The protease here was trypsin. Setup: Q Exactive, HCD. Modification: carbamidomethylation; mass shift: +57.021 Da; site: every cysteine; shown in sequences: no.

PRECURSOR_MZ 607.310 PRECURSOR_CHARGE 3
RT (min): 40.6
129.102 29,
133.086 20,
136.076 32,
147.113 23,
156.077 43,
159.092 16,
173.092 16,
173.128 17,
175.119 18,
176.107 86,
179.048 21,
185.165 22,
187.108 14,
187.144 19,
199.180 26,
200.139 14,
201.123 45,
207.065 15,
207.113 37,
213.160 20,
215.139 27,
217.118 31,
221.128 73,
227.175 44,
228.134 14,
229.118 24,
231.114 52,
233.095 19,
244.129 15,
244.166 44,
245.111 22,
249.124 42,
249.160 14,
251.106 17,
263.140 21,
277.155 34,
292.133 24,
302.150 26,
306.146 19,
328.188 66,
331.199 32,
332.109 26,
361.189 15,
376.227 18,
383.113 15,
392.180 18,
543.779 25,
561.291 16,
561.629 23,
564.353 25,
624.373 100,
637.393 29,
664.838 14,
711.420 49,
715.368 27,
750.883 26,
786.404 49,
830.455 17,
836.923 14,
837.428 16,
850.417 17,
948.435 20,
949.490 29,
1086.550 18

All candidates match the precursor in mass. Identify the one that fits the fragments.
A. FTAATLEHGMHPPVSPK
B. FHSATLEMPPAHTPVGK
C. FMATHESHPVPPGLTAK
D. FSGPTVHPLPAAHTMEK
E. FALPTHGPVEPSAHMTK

A.

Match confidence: confident
Peak assignments: 129.10 -> y1-H2O; 147.11 -> y1; 221.13 -> a2; 231.11 -> b2-H2O; 244.13 -> internal-TAA; 244.17 -> y2; 249.12 -> b2; 302.15 -> b3-H2O; 331.20 -> y3; 543.78 -> y10++; 624.37 -> y6; 664.84 -> y12++; 715.37 -> y13++; 750.88 -> y14++; 786.40 -> y15++; 836.92 -> y16++; 837.43 -> y16++ iso1; 949.49 -> y9; 1086.55 -> y10